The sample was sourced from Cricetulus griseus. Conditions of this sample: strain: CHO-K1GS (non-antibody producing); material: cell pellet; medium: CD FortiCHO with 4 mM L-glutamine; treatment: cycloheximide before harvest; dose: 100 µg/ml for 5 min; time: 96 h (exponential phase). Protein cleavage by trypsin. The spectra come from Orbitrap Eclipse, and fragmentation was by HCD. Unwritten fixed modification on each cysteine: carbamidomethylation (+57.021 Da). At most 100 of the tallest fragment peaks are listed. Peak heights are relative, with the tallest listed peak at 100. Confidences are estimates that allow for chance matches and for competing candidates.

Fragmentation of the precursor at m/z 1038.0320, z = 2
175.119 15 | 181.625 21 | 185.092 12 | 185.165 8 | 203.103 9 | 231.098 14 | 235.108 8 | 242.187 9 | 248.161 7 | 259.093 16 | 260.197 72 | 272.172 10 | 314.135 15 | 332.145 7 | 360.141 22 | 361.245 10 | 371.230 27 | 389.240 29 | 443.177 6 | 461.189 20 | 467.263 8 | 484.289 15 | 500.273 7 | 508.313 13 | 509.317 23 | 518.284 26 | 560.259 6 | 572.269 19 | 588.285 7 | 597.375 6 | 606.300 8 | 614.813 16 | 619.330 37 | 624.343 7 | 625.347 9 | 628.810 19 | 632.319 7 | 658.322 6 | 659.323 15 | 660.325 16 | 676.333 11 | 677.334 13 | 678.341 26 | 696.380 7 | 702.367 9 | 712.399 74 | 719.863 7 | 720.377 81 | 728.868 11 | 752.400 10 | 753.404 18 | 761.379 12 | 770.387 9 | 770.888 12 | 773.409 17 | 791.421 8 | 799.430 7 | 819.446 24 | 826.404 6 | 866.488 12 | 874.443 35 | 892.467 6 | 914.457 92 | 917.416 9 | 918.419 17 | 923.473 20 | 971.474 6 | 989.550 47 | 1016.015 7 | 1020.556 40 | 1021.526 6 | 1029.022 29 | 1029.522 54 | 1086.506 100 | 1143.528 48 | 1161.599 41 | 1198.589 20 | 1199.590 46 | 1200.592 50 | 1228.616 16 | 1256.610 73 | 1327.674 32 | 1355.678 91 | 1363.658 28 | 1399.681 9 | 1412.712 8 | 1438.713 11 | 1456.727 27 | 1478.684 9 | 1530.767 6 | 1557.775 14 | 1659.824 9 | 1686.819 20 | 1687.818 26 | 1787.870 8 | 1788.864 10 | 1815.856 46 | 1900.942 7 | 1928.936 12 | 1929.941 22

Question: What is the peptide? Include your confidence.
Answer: IVDRIDSDGDGLVTTEELK
Confidence: secure, 99%

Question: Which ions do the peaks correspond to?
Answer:
int(TT-H2O): 185.092
a2: 185.165
int(TT): 203.103
int(TE): 231.098
y2-H2O: 242.187
int(EE): 259.093
y2: 260.197
int(TTE-H2O): 314.135
int(TTE): 332.145
int(TEE): 360.141
y3-H2O: 371.230
y3: 389.240
int(TTEE): 461.189
b4-NH3: 467.263
b4: 484.289
y4-H2O: 500.273
y4: 518.284
b11²⁺: 572.269
b5: 597.375
y5: 619.330
b12²⁺: 628.810
b13²⁺: 678.341
y6-H2O: 702.367
b6: 712.399
b14-H2O²⁺: 719.863
y6: 720.377
b14²⁺: 728.868
b15-H2O²⁺: 770.387
b15-H2O²⁺ iso1: 770.888
b7: 799.430
y7: 819.446
y16²⁺: 874.443
b8: 914.457
b9: 971.474
y9: 989.550
precursor-H2O²⁺: 1029.022
precursor-NH3²⁺: 1029.522
b10: 1086.506
b11: 1143.528
y11: 1161.599
a12: 1228.616
b12: 1256.610
b13: 1355.678
y13: 1363.658
b14-H2O: 1438.713
b14: 1456.727
y14: 1478.684
b15: 1557.775
b16: 1686.819
b16 iso1: 1687.818
a17: 1787.870
a17 iso1: 1788.864
b17: 1815.856
a18: 1900.942
b18: 1928.936
b18 iso1: 1929.941

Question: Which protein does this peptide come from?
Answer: Reticulocalbin-1 (Rcn1, A0A9J7JZG4), residues 81 to 99 (other genes whose proteins hold it: 1).

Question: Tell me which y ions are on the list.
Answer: y2, y3, y4, y5, y6, y7, y9, y11, y13, y14 and y16.

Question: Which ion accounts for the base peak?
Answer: m/z 1086.506 is identified as b10, representing the first 10 residues (IVDRIDSDGD), charge 1+.